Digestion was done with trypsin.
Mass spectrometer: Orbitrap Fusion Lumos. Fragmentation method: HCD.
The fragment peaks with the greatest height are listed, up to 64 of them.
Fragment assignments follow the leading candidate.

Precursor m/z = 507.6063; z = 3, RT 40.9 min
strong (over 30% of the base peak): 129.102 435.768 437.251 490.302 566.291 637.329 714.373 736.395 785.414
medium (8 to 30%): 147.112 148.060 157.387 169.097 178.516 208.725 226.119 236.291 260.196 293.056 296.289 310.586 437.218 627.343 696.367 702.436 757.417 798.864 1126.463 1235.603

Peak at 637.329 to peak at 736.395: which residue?
Peak-to-peak difference 99.066; matches valine (V), residue mass 99.068.

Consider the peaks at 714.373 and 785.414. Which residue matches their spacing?
Taking the difference yields 71.041, in agreement with alanine (A), residue mass 71.037.

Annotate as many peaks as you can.
437.25 y3, 566.29 y4, 627.34 b5, 637.33 y5, 696.37 b6-18, 714.37 b6, 736.40 y6, 757.42 a7, 785.41 b7

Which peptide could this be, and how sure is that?
RIELDSAVAEYVR [99%]

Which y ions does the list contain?
y3, y4, y5 and y6.